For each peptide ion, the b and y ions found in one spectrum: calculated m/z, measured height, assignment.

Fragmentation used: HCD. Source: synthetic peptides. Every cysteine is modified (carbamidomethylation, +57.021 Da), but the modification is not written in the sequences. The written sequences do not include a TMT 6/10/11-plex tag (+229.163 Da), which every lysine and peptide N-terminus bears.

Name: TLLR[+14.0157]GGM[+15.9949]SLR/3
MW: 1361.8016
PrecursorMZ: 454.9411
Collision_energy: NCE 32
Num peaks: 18
175.119 999 y1
261.639 20 y4++
288.203 340 y2
318.660 30 y6++
331.218 230 b1
364.255 240 b4++
375.235 360 y3
392.766 40 b5++
421.276 130 b6++
444.302 999 b2
494.794 170 b7++
516.803 40 y9++
522.270 20 y4
538.310 500 b8++
557.386 679 b3
579.292 40 y5
594.852 270 b9++
636.313 180 y6

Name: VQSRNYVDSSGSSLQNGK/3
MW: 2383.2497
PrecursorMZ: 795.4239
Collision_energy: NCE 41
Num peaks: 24
329.239 260 b1
350.719 130 b4++
376.276 270 y1
407.740 100 b5++
433.297 659 y2
457.297 220 b2
489.272 110 b6++
538.806 120 b7++
544.329 70 b3
547.340 679 y3
596.320 999 b8++
597.320 110 y10++
639.836 80 b9++
675.399 350 y4
711.862 130 b11++
755.378 270 b12++
788.483 150 y5
798.894 150 b13++
814.473 60 b5
875.515 80 y6
962.547 70 y7
1106.600 60 y9
1191.632 190 b8
1193.632 150 y10

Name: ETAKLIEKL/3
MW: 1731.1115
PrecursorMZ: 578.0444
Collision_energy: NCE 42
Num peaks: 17
132.102 86 y1
359.213 970 b1
444.781 913 b4++
460.260 457 b2
489.360 799 y2
501.323 885 b5++
531.298 428 b3
557.865 657 b6++
601.418 200 y6++
618.402 999 y3
622.387 856 b7++
636.936 257 y7++
687.460 714 y8++
844.570 685 y5
888.555 143 b4
1114.724 57 b6
1243.766 57 b7

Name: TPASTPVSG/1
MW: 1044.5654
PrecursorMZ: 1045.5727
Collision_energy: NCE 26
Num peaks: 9
331.218 250 b1
359.193 120 y4
460.240 20 y5
499.308 120 b3
586.340 220 b4
687.387 999 b5
715.362 569 y8
883.509 230 b7
970.541 180 b8

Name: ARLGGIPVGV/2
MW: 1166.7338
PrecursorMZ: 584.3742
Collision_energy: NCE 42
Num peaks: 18
118.086 80 y1
175.108 160 y2
274.176 80 y3
301.207 30 b1
342.721 330 b5++
371.229 200 y4
399.263 280 b6++
447.790 999 b7++
457.308 50 b2
497.324 170 b8++
525.835 80 b9++
627.414 30 b4
684.435 270 b5
797.519 320 b6
867.541 10 y9
894.572 20 b7
993.641 30 b8
1050.662 20 b9

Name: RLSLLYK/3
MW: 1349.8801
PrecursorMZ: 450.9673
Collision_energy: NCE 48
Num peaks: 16
193.639 500 b1++
250.181 100 b2++
293.697 460 b3++
350.239 190 b4++
376.276 999 y1
386.271 230 b1
406.781 100 b5++
488.313 20 b6++
499.355 40 b2
539.339 769 y2
586.387 170 b3
652.423 140 y3
699.471 140 b4
765.507 20 y4
812.556 50 b5
852.539 20 y5

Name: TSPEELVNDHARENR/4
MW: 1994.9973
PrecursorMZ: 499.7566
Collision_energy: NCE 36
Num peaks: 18
175.119 90 y1
289.162 170 y2
323.175 20 y5++
331.218 110 b1
370.851 20 y9+++
391.704 719 y6++
418.250 999 b2
449.218 60 y7++
506.239 410 y8++
555.774 629 y9++
612.316 390 y10++
644.345 480 b4
645.343 130 y5
676.837 310 y11++
741.358 80 y12++
773.388 529 b5
782.402 20 y6
886.472 90 b6

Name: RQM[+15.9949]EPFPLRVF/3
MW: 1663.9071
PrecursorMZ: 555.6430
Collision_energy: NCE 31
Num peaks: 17
166.086 100 y1
257.669 30 b2++
265.155 20 y2
316.200 80 y5++
331.186 30 b3++
386.271 30 b1
395.708 290 b4++
421.256 50 y3
438.261 60 y7++
444.234 60 b5++
517.768 390 b6++
566.295 30 b7++
622.837 80 b8++
631.393 829 y5
778.461 130 y6
875.514 999 y7
1004.556 90 y8

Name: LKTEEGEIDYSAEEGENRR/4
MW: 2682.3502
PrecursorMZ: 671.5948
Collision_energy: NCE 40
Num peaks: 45
166.114 20 y2++
175.119 330 y1
223.135 190 y3++
254.128 30 y6+++
316.167 260 y5++
331.220 20 y2
343.254 80 b1
350.760 60 b2++
380.688 180 y6++
401.284 40 b3++
445.210 20 y7++
445.263 40 y3
465.805 150 b4++
480.728 50 y8++
524.244 60 y9++
530.326 190 b5++
558.837 230 b6++
574.306 10 y4
605.776 430 y10++
623.358 779 b7++
631.327 70 y5
663.289 40 y11++
679.900 150 b8++
700.512 10 b2
719.831 50 y12++
737.414 999 b9++
760.370 40 y6
781.042 20 y18+++
784.353 10 y13++
812.864 60 y14++
818.945 70 b10++
837.087 40 b18+++
862.461 50 b11++
877.385 30 y15++
889.412 20 y7
897.980 20 b12++
930.602 10 b4
941.906 20 y16++
962.501 20 b13++
992.430 30 y17++
1047.481 30 y9
1177.076 20 b17++
1210.545 30 y10
1245.709 40 b7
1473.820 10 b9

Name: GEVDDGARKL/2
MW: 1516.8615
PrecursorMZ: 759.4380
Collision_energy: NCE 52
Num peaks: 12
287.192 450 b1
387.263 50 y5++
416.234 999 b2
489.360 420 y2
515.303 70 b3
630.330 470 b4
645.461 50 y3
745.357 480 b5
773.519 450 y5
802.378 160 b6
873.415 70 b7
888.546 150 y6

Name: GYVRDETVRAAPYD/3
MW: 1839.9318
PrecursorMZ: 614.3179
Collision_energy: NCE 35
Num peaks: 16
134.045 278 y1
287.192 111 b1
297.108 389 y2
353.216 389 b4++
394.161 999 y3
410.729 721 b5++
450.255 500 b2
475.251 389 b6++
525.775 111 b7++
549.323 222 b3
575.309 278 b8++
653.359 166 b9++
791.405 111 y7
892.452 389 y8
1021.495 333 y9
1136.522 222 y10